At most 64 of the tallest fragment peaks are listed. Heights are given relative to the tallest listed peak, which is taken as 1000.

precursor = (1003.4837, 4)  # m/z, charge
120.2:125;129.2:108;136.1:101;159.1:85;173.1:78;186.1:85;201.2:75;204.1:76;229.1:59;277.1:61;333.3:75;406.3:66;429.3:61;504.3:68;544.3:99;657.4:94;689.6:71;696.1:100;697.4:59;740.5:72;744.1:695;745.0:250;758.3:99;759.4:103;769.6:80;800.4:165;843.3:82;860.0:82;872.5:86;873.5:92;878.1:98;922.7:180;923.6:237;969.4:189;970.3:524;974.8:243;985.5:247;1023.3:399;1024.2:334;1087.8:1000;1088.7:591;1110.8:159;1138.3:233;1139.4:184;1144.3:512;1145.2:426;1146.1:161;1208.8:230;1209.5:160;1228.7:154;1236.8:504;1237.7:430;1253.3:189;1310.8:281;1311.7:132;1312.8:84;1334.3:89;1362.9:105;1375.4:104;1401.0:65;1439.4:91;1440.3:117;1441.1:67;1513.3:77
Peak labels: 744.1 -> y6, 1138.3 -> y10, 1208.8 -> y21 2+, 1375.4 -> y24 2+, 1440.3 -> y25 2+, 173.1 -> b2, 429.3 -> b4, 544.3 -> b5, 657.4 -> b6, 758.3 -> b7, 872.5 -> b8, 985.5 -> b9, 1228.7 -> y22-H2O 2+, 1310.8 -> b23 2+ or y23 2+, 120.2 -> immonium F, 136.1 -> immonium Y, 745.0 -> y6 isotope, 1139.4 -> y10 isotope
Best match: ATQQDLTNLFEEFGQIESINMIPPRGCAYVCMVHR, probability 0.99
Mods: none | Molecular formula: C174H272N48O53S4 | Calculated monoisotopic mass: 4009.8947 Da | Matched intensity: 27% | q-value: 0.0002 | Organism: Mus musculus | Order not fixed by the main ion series: A1-T2, E12-G14, Q15-R25, G26-Y29, V30-R35

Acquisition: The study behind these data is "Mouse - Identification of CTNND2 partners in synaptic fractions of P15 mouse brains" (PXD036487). In terms of species, the sample is from Mus musculus. Brain subcellular fractionation gave CHAPS-solubilised synaptic membranes; co-IP used anti-CTNND2 or IgG cross-linked to protein G magnetic beads; on-bead trypsin/LysC digestion; C18 StageTip desalting; LC-MS/MS on an Orbitrap Fusion. Experimental condition: strain: Swiss; material: brain synaptic membrane fraction; time: postnatal day 15. The enzyme used for digestion was trypsin. Spectra were recorded on Orbitrap Fusion using HCD fragmentation. Fragments were measured at unit resolution, so match them within 0.5 m/z.